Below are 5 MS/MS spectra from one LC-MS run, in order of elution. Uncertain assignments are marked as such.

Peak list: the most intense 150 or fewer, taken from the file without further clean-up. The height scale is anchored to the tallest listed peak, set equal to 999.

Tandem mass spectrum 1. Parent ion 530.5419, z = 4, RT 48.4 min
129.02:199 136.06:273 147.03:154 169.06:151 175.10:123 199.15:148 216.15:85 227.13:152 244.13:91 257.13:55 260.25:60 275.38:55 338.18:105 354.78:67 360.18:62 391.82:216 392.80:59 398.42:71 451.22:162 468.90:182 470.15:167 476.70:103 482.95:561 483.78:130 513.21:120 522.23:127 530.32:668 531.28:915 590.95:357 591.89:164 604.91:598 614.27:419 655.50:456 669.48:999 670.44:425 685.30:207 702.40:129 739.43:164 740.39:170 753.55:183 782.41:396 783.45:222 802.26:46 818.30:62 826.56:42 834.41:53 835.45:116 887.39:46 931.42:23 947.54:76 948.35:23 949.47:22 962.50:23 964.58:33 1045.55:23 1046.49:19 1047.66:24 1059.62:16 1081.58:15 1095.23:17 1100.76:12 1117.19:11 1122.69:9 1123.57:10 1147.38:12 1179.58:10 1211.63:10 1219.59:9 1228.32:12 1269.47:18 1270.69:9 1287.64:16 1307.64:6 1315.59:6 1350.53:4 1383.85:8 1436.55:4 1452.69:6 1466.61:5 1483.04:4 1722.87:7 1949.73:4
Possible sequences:
  VVRDIRPGAPFEPAYIYR (confidence 99%)
Chemical formula: C99H151N27O25
Fragment ions: 669.48 = b12²⁺, 604.91 = b11²⁺, 482.95 = b9²⁺, 614.27 = y4, 782.41 = y6, 136.06 = immonium Y, 783.45 = y6 iso1, 391.82 = y6²⁺, 685.30 = y5, 753.55 = b14²⁺, 470.15 = b4, 739.43 = b6, 451.22 = y3, 199.15 = b2, 522.23 = b10-H2O²⁺, 175.10 = y1, 513.21 = y13³⁺, 338.18 = y2, 947.54 = b9-NH3, 354.78 = b10³⁺, 964.58 = b9, 948.35 = b9-NH3 iso1

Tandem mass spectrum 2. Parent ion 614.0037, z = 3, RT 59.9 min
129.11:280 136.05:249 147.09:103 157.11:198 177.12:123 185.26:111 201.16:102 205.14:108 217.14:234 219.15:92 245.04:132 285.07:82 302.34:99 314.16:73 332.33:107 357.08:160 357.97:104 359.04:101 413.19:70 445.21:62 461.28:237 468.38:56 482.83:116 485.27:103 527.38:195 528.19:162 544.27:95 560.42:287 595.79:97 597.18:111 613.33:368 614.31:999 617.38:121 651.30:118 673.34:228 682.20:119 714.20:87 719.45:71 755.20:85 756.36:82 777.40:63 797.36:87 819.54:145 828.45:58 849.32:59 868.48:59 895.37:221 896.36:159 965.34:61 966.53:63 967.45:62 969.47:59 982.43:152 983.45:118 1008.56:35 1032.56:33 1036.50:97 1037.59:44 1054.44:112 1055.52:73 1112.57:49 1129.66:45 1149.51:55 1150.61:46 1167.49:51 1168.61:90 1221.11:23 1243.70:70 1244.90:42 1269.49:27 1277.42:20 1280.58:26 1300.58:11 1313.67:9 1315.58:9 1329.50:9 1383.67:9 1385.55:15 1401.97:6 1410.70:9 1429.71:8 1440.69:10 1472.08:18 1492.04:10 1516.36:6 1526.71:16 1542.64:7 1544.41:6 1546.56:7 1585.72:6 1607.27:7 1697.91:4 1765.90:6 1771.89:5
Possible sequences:
  ALQFHPSADSLLVTAAAK (confidence 90%)
Chemical formula: C83H134N22O25
Fragment ions: 560.42 = y6, 129.11 = y1-H2O, 461.28 = y5, 673.34 = y7, 157.11 = a2, 1054.44 = b10, 597.18 = b5, 185.26 = b2, 147.09 = y1, 285.07 = a3, 1055.52 = b10 iso1, 1243.70 = y13, 828.45 = y16²⁺, 1149.51 = b11-H2O, 1167.49 = b11, 1150.61 = b11-H2O iso1, 1129.66 = y12-NH3, 1280.58 = b12

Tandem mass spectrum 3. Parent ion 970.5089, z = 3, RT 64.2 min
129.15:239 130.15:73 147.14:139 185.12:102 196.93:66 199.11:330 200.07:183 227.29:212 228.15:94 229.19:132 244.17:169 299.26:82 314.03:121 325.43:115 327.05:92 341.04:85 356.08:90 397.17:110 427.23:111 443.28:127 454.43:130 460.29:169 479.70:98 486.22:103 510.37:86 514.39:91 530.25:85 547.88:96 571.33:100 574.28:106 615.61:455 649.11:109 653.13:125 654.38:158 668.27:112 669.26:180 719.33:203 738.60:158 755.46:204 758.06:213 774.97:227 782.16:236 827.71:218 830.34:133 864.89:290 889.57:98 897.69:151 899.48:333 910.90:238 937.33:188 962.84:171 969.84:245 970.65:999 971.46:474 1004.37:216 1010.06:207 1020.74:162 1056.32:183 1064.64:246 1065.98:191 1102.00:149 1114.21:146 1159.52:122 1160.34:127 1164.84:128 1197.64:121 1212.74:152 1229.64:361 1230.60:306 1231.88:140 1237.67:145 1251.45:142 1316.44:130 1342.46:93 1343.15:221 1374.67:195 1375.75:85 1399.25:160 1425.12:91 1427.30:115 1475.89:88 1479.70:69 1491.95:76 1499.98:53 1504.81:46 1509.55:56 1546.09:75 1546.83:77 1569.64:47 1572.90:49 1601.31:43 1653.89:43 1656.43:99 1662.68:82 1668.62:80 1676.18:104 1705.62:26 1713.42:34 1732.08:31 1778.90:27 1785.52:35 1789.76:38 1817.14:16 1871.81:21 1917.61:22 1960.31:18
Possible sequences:
  ILEGGAQIPDKLEATGSPQSSQELAELK (confidence 90%)
Chemical formula: C125H209N33O46
Fragment ions: 1229.64 = y11, 199.11 = a2, 1230.60 = y11 iso1, 1064.64 = y20²⁺, 129.15 = y1-H2O, 1004.37 = y9, 227.29 = b2, 669.26 = b7, 460.29 = y4, 147.14 = y1, 830.34 = y7, 1316.44 = y12, 443.28 = y4-NH3, 889.57 = b18²⁺, 1342.46 = y26²⁺, 356.08 = b3

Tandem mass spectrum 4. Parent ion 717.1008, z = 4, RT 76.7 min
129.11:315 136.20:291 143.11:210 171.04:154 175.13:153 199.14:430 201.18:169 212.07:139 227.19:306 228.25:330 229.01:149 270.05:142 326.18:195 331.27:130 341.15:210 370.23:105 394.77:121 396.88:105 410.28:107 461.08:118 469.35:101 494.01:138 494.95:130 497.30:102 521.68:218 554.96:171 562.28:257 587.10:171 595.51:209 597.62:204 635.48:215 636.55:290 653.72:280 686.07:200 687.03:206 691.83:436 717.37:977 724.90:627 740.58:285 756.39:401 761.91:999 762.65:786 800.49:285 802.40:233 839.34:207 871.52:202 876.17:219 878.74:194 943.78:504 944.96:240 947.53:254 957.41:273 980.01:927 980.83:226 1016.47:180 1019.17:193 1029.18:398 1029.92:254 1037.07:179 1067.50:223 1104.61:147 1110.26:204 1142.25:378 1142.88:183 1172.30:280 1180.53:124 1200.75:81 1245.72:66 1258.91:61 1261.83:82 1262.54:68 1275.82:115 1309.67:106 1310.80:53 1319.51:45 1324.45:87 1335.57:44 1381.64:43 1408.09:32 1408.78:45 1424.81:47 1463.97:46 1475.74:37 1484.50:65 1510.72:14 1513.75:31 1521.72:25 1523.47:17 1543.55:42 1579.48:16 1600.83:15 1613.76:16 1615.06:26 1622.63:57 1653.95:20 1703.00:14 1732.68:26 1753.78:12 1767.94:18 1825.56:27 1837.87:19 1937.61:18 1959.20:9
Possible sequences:
  GLVQANPEVAM[+15.9949]DCIVHMTQHITSAQR (confidence 80%)
  GLVQANPEVAMDCIVHM[+15.9949]TQHITSAQR (confidence 20%)
Fragment ions under the best match: 943.78 = y16²⁺, 1029.18 = y18²⁺, 1142.25 = y20²⁺, 562.28 = y5, 143.11 = a2, 587.10 = y10²⁺, 171.04 = b2, 175.13 = y1, 270.05 = b3, 461.08 = y4, 1309.67 = y11, 370.23 = a4, 469.35 = b5, 1310.80 = y11 iso1, 1408.78 = y12, 1521.72 = y13

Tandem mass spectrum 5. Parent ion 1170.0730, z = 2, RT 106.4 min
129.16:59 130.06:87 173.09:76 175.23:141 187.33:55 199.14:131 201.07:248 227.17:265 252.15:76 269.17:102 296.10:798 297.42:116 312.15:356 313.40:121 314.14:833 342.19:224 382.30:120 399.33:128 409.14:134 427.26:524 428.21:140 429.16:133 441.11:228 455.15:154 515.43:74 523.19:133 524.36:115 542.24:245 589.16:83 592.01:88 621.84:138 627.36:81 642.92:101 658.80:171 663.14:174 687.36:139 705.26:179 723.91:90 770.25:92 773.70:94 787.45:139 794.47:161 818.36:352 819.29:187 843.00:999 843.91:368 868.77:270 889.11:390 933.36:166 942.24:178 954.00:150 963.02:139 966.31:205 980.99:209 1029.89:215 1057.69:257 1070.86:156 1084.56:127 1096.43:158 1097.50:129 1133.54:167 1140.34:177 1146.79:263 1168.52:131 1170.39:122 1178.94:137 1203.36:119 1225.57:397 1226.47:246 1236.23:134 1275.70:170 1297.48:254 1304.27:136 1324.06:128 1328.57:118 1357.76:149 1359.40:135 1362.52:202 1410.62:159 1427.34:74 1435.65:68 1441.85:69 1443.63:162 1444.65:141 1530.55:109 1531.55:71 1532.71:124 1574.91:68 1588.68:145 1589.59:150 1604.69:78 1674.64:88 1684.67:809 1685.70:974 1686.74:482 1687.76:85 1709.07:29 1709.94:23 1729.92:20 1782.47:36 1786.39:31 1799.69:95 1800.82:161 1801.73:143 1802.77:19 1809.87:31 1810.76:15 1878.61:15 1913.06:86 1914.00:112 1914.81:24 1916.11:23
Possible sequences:
  ISLLLDPGSFAEYDMFVEHR (confidence 99%)
Chemical formula: C107H159N25O32S
Fragment ions: 843.00 = y14²⁺, 1685.70 = y14 iso1, 314.14 = b3, 1684.67 = y14, 296.10 = b3-H2O, 427.26 = b4, 1225.57 = y9, 312.15 = y2, 818.36 = y6, 201.07 = b2, 1226.47 = y9 iso1, 441.11 = y3, 819.29 = y6 iso1, 933.36 = y7, 1443.63 = y11, 794.47 = y13²⁺, 1096.43 = y8, 1444.65 = y11 iso1, 428.21 = b4 iso1, 687.36 = y5, 409.14 = b4-H2O, 523.19 = y4-NH3, 1097.50 = y8 iso1, 399.33 = a4, 1530.55 = y12, 1799.69 = y15, 627.36 = a6, 173.09 = a2, 1531.55 = y12 iso1

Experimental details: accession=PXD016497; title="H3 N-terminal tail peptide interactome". In terms of species, the sample is from Xenopus laevis. Experimental condition: material: egg extract; extract: biotinylated H3.3 N-terminal tail peptide pull-down, streptavidin beads. Protease used: trypsin. Spectra were acquired by HCD fragmentation; the instrument was Orbitrap Fusion. Fragment tolerance: 0.5 m/z.